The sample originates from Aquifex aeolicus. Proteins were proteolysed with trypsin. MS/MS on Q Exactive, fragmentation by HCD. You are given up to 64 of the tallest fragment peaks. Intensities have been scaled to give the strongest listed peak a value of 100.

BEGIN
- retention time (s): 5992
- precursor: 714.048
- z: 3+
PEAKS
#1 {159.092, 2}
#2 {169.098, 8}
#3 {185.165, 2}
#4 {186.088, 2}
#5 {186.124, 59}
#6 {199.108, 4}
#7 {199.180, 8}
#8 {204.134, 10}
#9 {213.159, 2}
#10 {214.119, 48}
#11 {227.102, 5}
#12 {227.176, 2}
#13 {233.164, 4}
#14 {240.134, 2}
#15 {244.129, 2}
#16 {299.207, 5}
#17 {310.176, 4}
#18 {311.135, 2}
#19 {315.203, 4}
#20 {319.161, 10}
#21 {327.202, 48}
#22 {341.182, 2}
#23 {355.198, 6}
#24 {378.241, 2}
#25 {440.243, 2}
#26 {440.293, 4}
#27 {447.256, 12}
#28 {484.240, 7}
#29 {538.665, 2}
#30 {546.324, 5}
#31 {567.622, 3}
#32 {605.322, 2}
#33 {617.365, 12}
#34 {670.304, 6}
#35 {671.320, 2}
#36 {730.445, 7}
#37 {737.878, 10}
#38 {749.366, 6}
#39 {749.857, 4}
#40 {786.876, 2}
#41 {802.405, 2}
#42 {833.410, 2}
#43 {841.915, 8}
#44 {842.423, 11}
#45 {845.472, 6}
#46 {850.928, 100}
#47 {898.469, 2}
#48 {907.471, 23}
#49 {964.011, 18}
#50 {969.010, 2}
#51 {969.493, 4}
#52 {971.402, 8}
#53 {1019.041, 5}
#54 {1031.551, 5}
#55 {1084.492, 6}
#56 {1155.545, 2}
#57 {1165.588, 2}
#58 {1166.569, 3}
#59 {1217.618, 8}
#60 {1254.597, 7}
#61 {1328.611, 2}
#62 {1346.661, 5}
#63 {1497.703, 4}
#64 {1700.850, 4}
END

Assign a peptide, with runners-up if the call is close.
* NVLIPEKEGEWDIAVKDGK (prob. 99%)

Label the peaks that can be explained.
{"imm(W)": 159.092, "internal VL-CO": 185.165, "a2": 186.124, "internal PE-CO": 199.108, "internal LI-CO": 199.180, "y2": 204.134, "internal VL": 213.159, "b2": 214.119, "internal PE": 227.102, "internal LI": 227.176, "internal KD": 244.129, "a3": 299.207, "b3-NH3": 310.176, "y3": 319.161, "b3": 327.202, "internal PEK": 355.198, "y4": 447.256, "internal PEKE": 484.240, "y5": 546.324, "y6": 617.365, "internal PEKEGE": 670.304, "y7": 730.445, "y13(2+)": 737.878, "y14(2+)": 802.405, "y15-NH3(2+)": 842.423, "y8": 845.472, "y15(2+)": 850.928, "y16-H2O(2+)": 898.469, "y16(2+)": 907.471, "y17(2+)": 964.011, "b17(2+)": 969.010, "y9": 1031.551, "y11": 1217.618, "y12": 1346.661, "y15": 1700.850}

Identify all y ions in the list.
y2, y3, y4, y5, y6, y7, y8, y9, y11, y12, y13, y14, y15, y16 and y17.

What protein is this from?
5-methylthioadenosine/S-adenosylhomocysteine deaminase (mtaD, O66851), residues 10 to 28.